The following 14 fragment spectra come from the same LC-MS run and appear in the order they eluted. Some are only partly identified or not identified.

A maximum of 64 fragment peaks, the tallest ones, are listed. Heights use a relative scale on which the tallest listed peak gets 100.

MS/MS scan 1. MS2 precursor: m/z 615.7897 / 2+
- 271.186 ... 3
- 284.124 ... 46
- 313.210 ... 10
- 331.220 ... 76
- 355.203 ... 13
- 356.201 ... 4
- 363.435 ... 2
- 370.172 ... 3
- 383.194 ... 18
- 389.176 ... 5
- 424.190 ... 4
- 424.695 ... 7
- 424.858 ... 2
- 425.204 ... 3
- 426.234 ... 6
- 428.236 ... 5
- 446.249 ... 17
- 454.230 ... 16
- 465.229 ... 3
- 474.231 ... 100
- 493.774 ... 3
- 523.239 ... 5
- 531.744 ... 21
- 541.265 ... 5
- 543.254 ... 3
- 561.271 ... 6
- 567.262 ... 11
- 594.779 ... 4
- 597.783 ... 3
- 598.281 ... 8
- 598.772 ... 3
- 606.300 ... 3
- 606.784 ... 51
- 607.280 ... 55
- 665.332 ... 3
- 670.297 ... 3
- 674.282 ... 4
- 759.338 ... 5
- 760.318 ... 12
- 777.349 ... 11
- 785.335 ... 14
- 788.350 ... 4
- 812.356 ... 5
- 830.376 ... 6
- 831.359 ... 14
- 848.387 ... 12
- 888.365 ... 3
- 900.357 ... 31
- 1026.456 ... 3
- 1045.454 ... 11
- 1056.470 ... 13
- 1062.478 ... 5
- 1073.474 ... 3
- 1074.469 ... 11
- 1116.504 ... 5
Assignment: PADVASEDDRR
Confidence in the match: 0.99
Alternatives: -
Modifications: none; Error: +1.0 ppm; Share of listed intensity explained: 87%; Bond coverage: 10 of 10; Cleavage: one end was not made by the enzyme
Interpreted peaks:
284.12,b3
313.21,y2-H2O
331.22,y2
383.19,b4
389.18,y6++
424.70,y7++
426.23,a5
428.24,y3-H2O
446.25,y3
454.23,b5
465.23,y8-H2O++
474.23,y8++
523.24,y9-NH3++
531.74,y9++
541.27,b6
543.25,y4-H2O
561.27,y4
567.26,y10++
606.78,precursor-H2O++
607.28,precursor-NH3++
670.30,b7
759.34,y6-H2O
760.32,y6-NH3
777.35,y6
785.34,b8
830.38,y7-H2O
831.36,y7-NH3
848.39,y7
900.36,b9
1045.45,y9-NH3
1056.47,b10
1062.48,y9
1116.50,y10-NH3

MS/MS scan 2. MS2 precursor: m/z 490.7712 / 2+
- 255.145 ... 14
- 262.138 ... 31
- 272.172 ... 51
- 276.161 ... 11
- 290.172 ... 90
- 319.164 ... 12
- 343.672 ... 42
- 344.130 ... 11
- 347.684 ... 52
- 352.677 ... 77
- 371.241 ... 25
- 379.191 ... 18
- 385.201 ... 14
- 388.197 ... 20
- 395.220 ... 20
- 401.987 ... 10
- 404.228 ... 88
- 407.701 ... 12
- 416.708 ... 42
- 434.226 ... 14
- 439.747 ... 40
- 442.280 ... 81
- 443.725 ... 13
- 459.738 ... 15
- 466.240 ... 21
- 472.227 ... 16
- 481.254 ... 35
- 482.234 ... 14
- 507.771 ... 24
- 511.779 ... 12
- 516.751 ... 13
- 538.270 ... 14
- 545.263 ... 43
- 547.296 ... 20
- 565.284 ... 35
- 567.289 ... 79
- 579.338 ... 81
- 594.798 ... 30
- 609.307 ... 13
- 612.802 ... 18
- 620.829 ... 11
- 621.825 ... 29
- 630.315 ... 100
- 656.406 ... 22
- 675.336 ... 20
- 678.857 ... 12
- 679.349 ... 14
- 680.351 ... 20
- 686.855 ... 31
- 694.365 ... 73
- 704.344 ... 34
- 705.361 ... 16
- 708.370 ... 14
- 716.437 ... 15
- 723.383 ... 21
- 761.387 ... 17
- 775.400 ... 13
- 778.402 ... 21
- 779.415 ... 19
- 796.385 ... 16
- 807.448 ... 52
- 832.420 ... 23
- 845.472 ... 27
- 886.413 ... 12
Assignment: TALDHAVPR at M+1
Confidence in the match: 0.99
Alternatives: -
Modifications: none; Share of listed intensity explained: 36%; Bond coverage: 7 of 8
Interpreted peaks:
255.15,y2-NH3
272.17,y2
290.17,y5++
347.68,y6++
371.24,y3
395.22,y7-H2O++
404.23,y7++
439.75,y8++
442.28,y4
579.34,y5
694.37,y6
708.37,b7
807.45,y7

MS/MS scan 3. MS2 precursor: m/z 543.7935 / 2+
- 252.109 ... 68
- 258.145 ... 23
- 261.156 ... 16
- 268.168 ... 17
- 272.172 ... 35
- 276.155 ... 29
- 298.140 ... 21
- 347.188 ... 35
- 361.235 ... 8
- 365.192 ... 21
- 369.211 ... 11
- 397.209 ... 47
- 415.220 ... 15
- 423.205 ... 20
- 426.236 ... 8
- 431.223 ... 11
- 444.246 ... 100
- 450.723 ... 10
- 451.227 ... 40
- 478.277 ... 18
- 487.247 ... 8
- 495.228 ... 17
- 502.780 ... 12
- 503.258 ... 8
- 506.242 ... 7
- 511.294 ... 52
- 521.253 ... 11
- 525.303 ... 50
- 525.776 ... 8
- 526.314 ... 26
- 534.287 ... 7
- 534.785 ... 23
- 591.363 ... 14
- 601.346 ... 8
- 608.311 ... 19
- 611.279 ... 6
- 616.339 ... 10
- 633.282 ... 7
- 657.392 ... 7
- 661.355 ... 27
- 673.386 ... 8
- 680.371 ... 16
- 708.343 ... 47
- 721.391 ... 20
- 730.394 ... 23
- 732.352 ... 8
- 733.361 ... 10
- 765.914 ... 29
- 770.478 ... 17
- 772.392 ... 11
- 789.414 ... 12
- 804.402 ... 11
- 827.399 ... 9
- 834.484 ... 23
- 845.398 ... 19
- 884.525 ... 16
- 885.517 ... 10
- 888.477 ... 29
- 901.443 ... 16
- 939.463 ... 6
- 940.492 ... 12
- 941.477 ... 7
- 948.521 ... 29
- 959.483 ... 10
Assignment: HNLLLSM[+15.9949]NK at M+1
Confidence in the match: 0.99
Alternatives: -
Modifications: oxidation on M7; Share of listed intensity explained: 33%; Bond coverage: 7 of 8
Interpreted peaks:
252.11,b2
261.16,y2
347.19,b3-H2O
365.19,b3
431.22,y4-CH4SO
478.28,b4
495.23,y4
511.29,precursor-CH4SO++
534.29,precursor-H2O++
534.79,precursor-NH3++
591.36,b5
608.31,y5
657.39,y6-CH4SO
721.39,y6
770.48,y7-CH4SO
834.48,y7
884.53,y8-CH4SO
939.46,b8
948.52,y8

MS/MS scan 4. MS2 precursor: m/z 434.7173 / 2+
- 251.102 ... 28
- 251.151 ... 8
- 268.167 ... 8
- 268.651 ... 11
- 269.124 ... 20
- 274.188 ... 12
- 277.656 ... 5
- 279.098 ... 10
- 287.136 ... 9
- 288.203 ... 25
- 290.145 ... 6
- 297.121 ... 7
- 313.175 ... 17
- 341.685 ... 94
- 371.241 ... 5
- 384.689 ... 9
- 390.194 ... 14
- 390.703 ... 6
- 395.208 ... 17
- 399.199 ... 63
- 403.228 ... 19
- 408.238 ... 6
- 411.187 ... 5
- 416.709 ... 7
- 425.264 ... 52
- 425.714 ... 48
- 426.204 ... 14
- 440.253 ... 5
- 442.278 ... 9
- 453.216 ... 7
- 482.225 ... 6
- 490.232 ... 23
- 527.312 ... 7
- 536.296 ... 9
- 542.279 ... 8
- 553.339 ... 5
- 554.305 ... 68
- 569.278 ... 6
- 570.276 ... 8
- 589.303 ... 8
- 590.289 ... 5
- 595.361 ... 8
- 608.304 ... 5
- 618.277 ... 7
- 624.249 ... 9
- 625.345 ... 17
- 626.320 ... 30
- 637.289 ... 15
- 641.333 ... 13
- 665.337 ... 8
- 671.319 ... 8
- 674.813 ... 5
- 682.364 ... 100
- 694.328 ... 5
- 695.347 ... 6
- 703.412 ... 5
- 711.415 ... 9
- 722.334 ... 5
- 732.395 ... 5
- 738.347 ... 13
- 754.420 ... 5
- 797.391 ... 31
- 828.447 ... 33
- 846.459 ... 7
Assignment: ADGAEHLR
Confidence in the match: 0.99
Alternatives: -
Modifications: none; Error: +0.2 ppm; Share of listed intensity explained: 57%; Bond coverage: 6 of 7; Cleavage: one end was not made by the enzyme
Interpreted peaks:
251.15,internal HL
268.65,y4-H2O++
277.66,y4++
288.20,y2
297.12,b4-H2O
313.18,y5++
341.69,y6++
390.19,y7-H2O++
399.20,y7++
408.24,y3-NH3
425.26,y3
425.71,precursor-H2O++
426.20,precursor-NH3++
536.30,y4-H2O
554.31,y4
625.35,y5
665.34,y6-NH3
682.36,y6
797.39,y7

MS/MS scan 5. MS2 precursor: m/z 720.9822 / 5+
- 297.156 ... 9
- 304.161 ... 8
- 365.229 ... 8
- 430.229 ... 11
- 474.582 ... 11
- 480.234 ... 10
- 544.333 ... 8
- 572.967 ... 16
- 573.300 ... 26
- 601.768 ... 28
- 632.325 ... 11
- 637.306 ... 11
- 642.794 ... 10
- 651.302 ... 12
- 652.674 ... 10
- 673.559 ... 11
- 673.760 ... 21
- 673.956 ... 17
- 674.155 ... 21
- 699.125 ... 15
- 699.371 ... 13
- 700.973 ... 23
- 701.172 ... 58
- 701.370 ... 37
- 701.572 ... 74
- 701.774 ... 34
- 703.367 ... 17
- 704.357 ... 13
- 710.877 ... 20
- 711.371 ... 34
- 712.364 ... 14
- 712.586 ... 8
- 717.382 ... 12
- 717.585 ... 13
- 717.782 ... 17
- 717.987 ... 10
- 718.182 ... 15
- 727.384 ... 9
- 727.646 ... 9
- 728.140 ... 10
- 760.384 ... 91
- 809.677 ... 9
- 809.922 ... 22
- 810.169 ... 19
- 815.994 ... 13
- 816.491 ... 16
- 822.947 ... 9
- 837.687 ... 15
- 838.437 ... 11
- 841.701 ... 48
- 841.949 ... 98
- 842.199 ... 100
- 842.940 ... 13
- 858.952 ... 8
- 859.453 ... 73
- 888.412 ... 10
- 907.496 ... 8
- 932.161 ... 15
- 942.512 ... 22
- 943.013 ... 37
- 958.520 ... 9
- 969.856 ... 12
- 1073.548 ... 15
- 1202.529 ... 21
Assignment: VHKDDVLGQLNRPATPAAPAQPAGPRPNAAREER at M+1
Confidence in the match: 0.30
Alternatives: VHKDDVLGQLNRPATPAAPAQPAGPRPN[+0.9840]AAREER - 0.15
The 1 Da shift has two readings: isotope or deamidation.
Interpreted peaks (first sequence):
304.16,y2
365.23,b3
572.97,y16+++
573.30,y16+++ isotope
652.67,y19+++
673.56,y32^5
673.76,y32^5 isotope
673.96,y32^5 2nd isotope
674.16,y32^5 3rd isotope
700.97,y33^5
701.17,y33^5 isotope
701.37,y33^5 2nd isotope
701.57,y33^5 3rd isotope
710.88,y13++
717.38,precursor-NH3^5
717.59,precursor-NH3^5 isotope
717.78,precursor-NH3^5 2nd isotope
717.99,precursor-NH3^5 3rd isotope
727.38,b21+++
822.95,b15++
858.95,y16++
859.45,y16++ isotope
942.51,b18++
943.01,b18++ isotope

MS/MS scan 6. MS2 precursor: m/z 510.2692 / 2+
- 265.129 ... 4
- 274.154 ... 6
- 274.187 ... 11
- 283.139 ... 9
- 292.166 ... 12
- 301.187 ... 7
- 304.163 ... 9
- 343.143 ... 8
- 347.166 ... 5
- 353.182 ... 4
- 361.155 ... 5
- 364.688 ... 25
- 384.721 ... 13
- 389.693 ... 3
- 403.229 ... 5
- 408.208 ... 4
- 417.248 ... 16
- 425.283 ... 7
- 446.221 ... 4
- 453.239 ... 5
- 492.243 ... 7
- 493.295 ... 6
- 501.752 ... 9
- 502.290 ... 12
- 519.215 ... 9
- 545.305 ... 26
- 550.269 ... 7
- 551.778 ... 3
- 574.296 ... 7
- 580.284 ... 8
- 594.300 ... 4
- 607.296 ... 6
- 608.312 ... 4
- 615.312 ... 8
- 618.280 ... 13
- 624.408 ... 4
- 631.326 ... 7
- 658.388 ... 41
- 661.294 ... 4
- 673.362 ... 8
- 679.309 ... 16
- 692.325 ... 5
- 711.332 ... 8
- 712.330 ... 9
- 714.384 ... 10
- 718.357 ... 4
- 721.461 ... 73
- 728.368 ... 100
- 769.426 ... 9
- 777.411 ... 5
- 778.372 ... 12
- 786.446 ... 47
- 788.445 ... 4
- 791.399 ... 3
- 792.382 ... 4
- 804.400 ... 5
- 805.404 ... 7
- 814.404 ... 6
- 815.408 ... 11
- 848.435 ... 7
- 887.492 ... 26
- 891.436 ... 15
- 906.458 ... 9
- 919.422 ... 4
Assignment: MTQLQIER at M+1
Confidence in the match: 0.90
Alternatives: -
Modifications: none; Share of listed intensity explained: 27%; Bond coverage: 6 of 7
Interpreted peaks:
304.16,y2
343.14,b3-H2O
361.16,b3
384.72,y6-H2O++
417.25,y3
545.31,y4
658.39,y5
769.43,y6-NH3
786.45,y6
887.49,y7

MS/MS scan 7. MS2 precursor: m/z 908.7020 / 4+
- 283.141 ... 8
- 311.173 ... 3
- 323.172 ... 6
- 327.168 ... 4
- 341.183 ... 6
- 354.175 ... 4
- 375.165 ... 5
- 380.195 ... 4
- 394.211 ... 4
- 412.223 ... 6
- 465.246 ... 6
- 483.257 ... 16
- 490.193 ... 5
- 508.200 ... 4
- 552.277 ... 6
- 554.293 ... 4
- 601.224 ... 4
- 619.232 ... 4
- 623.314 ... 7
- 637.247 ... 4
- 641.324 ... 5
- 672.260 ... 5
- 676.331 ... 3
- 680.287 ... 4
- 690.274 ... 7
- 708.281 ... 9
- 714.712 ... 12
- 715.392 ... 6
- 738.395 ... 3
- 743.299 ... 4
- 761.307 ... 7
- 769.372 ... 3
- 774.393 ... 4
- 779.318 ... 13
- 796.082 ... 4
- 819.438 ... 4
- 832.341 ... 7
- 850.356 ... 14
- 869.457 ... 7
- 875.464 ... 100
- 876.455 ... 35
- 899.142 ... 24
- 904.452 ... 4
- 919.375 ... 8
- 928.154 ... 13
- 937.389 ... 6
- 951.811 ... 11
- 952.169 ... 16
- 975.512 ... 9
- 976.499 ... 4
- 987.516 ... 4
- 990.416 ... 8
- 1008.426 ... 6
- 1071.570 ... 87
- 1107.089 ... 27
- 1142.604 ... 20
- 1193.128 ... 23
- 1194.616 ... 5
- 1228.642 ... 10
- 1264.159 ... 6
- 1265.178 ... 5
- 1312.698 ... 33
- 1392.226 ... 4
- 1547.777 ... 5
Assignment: GFSTDEAAASAPAATAAPAAAAK[+14.0157]APVGPGGAKDAFETSSK
Confidence in the match: 0.35
Alternatives: -
Interpreted peaks:
283.14,internal PGGA
311.17,internal APAA
327.17,internal ASAP
341.18,internal PAAT
375.17,b4-H2O
412.22,internal PAATA
465.25,internal PVGPGG
483.26,internal PAATAA
490.19,b5-H2O
508.20,b5
619.23,b6-H2O
637.25,b6
676.33,y14++
680.29,a7
690.27,b7-H2O
708.28,b7
714.71,y23+++
738.40,y24+++
761.31,b8-H2O
769.37,y7
774.39,y16++
779.32,b8
819.44,y27+++
832.34,b9-H2O
850.36,b9
875.46,y29+++
899.14,y30+++
904.45,precursor-NH3++++
919.38,b10-H2O
928.15,y31+++
937.39,b10
951.81,y32+++
975.51,y33+++
987.52,y21++
990.42,b11-H2O
1008.43,b11
1071.57,y23++
1107.09,y24++
1142.60,y25++
1193.13,y26++
1228.64,y27++
1264.16,y28++
1312.70,y29++
1547.78,y16

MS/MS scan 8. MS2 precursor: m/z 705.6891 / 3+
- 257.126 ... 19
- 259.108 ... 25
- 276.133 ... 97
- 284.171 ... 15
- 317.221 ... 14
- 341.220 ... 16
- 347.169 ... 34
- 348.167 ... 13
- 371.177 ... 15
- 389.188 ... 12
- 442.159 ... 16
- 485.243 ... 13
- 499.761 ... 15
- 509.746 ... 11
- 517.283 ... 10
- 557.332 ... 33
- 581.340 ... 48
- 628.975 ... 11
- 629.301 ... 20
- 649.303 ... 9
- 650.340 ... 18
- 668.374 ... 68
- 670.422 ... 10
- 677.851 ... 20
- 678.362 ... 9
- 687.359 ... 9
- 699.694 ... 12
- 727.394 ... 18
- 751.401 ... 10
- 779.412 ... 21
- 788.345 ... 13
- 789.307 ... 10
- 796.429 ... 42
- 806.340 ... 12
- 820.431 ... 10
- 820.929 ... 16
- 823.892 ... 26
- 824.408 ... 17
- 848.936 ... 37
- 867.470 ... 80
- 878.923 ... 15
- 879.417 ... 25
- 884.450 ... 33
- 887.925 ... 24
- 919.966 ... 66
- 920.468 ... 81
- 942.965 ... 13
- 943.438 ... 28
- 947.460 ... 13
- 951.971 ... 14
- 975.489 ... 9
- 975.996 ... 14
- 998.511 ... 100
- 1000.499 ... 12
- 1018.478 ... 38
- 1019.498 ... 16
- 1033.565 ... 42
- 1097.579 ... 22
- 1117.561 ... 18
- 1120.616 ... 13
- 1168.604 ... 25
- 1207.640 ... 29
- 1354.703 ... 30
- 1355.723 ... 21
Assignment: VLQQSDFEAVMAQSPSLHK
Confidence in the match: 0.99
Alternatives: -
Modifications: none; Error: -0.6 ppm; Share of listed intensity explained: 43%; Bond coverage: 11 of 18; Cleavage: one end was not made by the enzyme
Interpreted peaks:
257.13,internal QQ
284.17,y2
341.22,b3
499.76,y9++
581.34,y5
668.37,y6
699.69,precursor-H2O+++
779.41,y7-NH3
796.43,y7
823.89,y15++
867.47,y8
878.92,y16-H2O++
879.42,y16-NH3++
887.93,y16++
942.97,y17-H2O++
943.44,y17-NH3++
947.46,b8
951.97,y17++
998.51,y9
1018.48,b9
1097.58,y10
1117.56,b10
1168.60,y11

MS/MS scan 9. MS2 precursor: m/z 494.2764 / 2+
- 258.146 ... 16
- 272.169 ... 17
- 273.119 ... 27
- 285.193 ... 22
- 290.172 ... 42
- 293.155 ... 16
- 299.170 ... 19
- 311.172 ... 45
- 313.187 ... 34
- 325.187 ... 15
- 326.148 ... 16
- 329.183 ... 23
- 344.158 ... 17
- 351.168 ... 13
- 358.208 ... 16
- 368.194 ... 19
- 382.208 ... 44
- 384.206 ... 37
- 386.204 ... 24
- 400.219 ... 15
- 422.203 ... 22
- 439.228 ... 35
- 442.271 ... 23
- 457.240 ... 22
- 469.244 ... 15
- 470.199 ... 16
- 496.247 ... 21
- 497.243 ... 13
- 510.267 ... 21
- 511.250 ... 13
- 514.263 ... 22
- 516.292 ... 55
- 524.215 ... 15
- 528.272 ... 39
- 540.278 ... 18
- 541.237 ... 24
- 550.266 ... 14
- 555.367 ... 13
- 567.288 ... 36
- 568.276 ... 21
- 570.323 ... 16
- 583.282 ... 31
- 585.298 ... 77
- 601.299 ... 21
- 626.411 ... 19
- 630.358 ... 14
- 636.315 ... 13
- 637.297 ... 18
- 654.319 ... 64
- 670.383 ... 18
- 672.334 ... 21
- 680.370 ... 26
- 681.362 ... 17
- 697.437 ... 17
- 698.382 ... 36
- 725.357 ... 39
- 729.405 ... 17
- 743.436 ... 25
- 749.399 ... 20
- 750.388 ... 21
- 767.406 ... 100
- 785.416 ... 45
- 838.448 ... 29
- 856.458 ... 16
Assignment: ALGASQGLSAL
Confidence in the match: 0.99
Alternatives: -
Modifications: none; Error: -1.4 ppm; Share of listed intensity explained: 48%; Bond coverage: 7 of 10; Cleavage: one end was not made by the enzyme
Interpreted peaks:
258.15,internal GLS
273.12,internal SQG
285.19,a4
290.17,y3
299.17,internal QGL
313.19,b4
329.18,internal LGAS
344.16,internal GASQ
382.21,b5-H2O
386.20,internal SQGL
400.22,b5
442.27,y5-H2O
510.27,b6-H2O
511.25,b6-NH3
528.27,b6
567.29,b7-H2O
568.28,b7-NH3
570.32,y6-H2O
585.30,b7
680.37,b8-H2O
681.36,b8-NH3
698.38,b8
767.41,b9-H2O
785.42,b9
838.45,b10-H2O
856.46,b10

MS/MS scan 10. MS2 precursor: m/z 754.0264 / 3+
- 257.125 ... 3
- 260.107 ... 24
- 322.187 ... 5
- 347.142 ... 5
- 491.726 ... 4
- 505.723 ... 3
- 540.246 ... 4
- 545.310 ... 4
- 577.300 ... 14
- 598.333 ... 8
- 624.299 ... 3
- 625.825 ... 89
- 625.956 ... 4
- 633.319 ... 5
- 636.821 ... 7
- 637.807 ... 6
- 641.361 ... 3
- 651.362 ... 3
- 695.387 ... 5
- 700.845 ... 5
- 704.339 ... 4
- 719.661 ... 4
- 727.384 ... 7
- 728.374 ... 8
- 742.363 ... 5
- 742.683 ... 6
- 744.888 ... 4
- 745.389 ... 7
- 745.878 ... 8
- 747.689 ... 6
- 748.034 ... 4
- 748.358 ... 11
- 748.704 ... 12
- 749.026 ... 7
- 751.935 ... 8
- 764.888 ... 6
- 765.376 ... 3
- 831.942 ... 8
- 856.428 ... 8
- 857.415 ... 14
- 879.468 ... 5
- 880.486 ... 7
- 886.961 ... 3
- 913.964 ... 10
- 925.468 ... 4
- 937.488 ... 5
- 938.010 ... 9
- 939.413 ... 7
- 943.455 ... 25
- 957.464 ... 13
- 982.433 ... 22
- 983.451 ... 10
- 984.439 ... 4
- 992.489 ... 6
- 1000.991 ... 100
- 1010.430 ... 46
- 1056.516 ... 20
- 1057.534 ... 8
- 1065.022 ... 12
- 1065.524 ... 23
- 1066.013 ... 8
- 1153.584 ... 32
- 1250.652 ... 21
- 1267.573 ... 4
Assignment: unidentified

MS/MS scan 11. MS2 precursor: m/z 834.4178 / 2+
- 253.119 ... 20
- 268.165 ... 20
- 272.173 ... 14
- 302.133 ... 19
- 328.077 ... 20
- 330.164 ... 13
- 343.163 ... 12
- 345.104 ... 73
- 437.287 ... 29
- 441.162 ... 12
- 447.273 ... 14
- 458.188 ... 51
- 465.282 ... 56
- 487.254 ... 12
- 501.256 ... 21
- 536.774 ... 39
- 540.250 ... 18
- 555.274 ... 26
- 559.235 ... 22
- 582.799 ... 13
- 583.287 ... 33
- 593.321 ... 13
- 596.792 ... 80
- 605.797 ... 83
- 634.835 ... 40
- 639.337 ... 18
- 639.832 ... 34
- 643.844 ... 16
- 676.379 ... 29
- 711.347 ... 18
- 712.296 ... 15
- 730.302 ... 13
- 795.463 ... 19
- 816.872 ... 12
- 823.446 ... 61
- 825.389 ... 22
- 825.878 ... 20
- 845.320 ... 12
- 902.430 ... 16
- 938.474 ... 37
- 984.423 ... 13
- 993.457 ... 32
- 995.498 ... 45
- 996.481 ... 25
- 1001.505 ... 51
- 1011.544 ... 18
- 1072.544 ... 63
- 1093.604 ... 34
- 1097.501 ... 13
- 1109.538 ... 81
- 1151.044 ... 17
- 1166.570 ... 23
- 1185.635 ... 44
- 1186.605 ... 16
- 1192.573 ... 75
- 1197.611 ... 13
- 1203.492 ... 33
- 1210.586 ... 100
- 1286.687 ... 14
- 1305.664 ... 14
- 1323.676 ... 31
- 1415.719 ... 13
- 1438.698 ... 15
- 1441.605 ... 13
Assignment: FTGRPDDLVALTEAY
Confidence in the match: 0.99
Alternatives: -
Modifications: none; Error: +0.5 ppm; Share of listed intensity explained: 24%; Bond coverage: 7 of 14; Cleavage: one end was not made by the enzyme
Interpreted peaks:
253.12,y2
302.13,internal TEA
501.26,b9++
536.77,b10++
593.32,b11++
634.84,b12-H2O++
643.84,b12++
902.43,b8
1001.51,b9
1072.54,b10
1109.54,y10
1185.64,b11
1286.69,b12
1415.72,b13

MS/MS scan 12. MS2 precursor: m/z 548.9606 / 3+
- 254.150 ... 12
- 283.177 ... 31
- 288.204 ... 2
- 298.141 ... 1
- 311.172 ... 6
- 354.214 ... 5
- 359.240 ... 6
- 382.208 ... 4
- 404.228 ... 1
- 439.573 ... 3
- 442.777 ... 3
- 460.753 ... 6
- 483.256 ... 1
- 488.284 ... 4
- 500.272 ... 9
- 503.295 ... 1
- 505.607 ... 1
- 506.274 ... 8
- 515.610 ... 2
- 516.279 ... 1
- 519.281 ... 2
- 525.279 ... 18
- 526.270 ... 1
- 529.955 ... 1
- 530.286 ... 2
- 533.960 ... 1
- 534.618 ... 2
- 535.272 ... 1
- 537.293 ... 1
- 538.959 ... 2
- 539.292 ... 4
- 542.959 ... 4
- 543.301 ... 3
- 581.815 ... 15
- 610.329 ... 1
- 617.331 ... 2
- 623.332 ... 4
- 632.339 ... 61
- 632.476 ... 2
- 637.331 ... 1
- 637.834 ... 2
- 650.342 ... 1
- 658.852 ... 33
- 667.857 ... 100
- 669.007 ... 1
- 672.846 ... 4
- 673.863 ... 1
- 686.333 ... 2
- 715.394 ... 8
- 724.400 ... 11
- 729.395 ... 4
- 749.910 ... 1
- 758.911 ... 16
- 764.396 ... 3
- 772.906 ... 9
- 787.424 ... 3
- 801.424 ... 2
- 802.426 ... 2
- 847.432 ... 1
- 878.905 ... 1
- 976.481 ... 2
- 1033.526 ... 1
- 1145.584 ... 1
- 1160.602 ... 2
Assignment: GAS[-18.0106]LATLERFEEALR
Confidence in the match: 0.85
Alternatives: -
Modifications: dehydration on S3; Error: -1.9 ppm; Share of listed intensity explained: 81%; Bond coverage: 13 of 14
Interpreted peaks:
254.15,internal AS[-18.0106]L
283.18,a4
288.20,y2
311.17,b4
354.21,a5
359.24,y3
382.21,b5
460.75,y7++
483.26,b6
488.28,y4
506.27,y13+++
525.28,y8++
529.96,y14+++
530.29,y14+++ isotope
542.96,precursor-H2O+++
581.82,y9++
617.33,y5
623.33,y10-H2O++
632.34,y10++
658.85,y11-H2O++
667.86,y11++
715.39,y12-H2O++
724.40,y12++
749.91,y13-H2O++
758.91,y13++
764.40,y6

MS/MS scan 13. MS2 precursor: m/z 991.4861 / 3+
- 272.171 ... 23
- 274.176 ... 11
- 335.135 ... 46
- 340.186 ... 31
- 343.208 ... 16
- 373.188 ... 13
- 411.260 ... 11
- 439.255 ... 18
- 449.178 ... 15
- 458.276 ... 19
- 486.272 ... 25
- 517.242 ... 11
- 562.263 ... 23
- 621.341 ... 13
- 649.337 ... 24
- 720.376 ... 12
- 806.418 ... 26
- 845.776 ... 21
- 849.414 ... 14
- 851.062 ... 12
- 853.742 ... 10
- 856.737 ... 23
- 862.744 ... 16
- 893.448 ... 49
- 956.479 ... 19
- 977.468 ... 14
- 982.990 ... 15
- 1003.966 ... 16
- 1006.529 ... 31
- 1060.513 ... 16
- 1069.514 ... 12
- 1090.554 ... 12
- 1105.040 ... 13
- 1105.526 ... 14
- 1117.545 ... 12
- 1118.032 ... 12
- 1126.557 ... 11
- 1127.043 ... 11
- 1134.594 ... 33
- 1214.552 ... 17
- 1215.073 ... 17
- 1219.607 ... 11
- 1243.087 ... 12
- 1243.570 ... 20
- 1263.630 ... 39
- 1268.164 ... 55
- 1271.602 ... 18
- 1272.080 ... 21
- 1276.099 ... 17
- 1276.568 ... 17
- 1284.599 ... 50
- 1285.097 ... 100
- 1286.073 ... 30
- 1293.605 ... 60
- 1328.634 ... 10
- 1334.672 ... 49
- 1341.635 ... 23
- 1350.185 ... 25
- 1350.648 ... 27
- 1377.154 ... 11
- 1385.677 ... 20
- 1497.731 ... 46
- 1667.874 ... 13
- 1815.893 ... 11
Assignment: NGYNLGGEQSGHLIFLDHTTTGDGTLAAL
Confidence in the match: 0.90
Alternatives: -
Modifications: none; Error: +1.8 ppm; Share of listed intensity explained: 29%; Bond coverage: 9 of 28; Cleavage: one end was not made by the enzyme
Interpreted peaks:
274.18,y3
335.14,b3
449.18,b4
562.26,b5
1069.51,b20-NH3++
1214.55,b23++
1243.09,b24++
1284.60,b25-H2O++
1285.10,b25-NH3++
1293.61,b25++
1341.64,b26-NH3++
1377.15,b27-NH3++
1385.68,y14
1815.89,b17

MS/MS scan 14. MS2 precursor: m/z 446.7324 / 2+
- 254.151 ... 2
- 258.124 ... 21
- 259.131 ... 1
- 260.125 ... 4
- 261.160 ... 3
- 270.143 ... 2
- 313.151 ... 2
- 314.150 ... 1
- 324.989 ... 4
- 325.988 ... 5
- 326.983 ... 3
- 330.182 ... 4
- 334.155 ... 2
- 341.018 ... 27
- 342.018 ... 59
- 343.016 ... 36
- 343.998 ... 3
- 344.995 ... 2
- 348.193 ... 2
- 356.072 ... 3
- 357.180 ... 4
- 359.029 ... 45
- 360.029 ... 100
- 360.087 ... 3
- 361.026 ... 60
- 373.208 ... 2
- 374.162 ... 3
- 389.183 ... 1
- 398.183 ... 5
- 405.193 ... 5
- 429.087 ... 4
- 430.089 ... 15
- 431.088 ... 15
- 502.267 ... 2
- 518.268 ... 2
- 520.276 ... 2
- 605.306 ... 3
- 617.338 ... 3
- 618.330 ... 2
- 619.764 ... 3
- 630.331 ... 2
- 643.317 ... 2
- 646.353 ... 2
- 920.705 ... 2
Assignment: AWFLSATP
Confidence in the match: 0.55
Alternatives: -
Interpreted peaks:
258.12,b2
270.14,y3-H2O
357.18,y4-H2O
405.19,b3
518.27,b4
605.31,b5
617.34,y6-H2O

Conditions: Species: Myxococcus xanthus DK 1622. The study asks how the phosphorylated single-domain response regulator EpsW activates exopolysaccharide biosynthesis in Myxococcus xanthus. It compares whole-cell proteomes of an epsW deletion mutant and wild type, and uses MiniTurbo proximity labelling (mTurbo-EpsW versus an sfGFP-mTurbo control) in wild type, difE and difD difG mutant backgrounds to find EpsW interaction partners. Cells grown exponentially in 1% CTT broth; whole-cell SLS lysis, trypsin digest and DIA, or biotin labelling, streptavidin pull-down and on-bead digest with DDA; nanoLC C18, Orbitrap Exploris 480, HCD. Recorded for this sample: strain: DK1622 background; material: cells. The proteins had been digested by trypsin. Instrument: Orbitrap Exploris 480; fragmentation: HCD.